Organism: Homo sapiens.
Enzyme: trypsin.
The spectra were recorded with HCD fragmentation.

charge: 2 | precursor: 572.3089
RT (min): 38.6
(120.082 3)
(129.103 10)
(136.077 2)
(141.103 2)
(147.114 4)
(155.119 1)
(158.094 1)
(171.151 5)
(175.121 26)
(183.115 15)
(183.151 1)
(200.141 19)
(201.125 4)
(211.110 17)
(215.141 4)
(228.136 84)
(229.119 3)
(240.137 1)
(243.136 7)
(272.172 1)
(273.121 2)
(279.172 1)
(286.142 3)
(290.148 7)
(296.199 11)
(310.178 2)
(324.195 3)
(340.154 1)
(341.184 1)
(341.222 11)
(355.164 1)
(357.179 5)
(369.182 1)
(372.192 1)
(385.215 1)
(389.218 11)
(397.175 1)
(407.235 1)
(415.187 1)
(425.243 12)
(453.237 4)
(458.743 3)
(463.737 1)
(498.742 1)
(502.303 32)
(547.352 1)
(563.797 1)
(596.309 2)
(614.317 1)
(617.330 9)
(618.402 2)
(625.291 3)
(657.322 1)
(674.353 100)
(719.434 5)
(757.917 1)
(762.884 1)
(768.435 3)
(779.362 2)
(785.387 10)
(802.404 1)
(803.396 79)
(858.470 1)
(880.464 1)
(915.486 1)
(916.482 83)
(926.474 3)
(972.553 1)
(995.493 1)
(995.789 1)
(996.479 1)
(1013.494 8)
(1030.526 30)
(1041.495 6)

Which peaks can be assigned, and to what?
175.12 → y1
290.15 → y2
389.22 → y3
502.30 → y4
617.33 → y5
674.35 → y6
803.40 → y7
916.48 → y8
458.74 → y8²⁺
1030.53 → y9
228.14 → b2
341.22 → b3
158.09 → y1-NH3
273.12 → y2-NH3
372.19 → y3-NH3
657.32 → y6-NH3
785.39 → y7-H2O
1013.49 → y9-NH3
211.11 → b2-NH3
324.20 → b3-NH3
453.24 → b4-NH3
625.29 → b6-NH3
200.14 → a2
563.80 → p-NH3²⁺
201.13 → int(DI-CO)
215.14 → int(LQ(deam)-CO)
229.12 → int(DI)
243.14 → int(LQ(deam))
286.14 → int(GDI)
357.18 → int(NLQ(deam))
415.19 → int(LQ(deam)GD)

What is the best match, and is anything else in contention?
INLQ(deam)GDIVDR [secure, 99%]

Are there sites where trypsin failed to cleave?
There are none.

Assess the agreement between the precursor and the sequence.
By calculation the m/z is 572.3039, which means an error of +8.8 ppm.

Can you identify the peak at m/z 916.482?
m/z: 916.482 | Ion: y8 | Description: the last 8 residues (LQGDIVDR), charge 1+

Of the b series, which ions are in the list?
b2 and b3.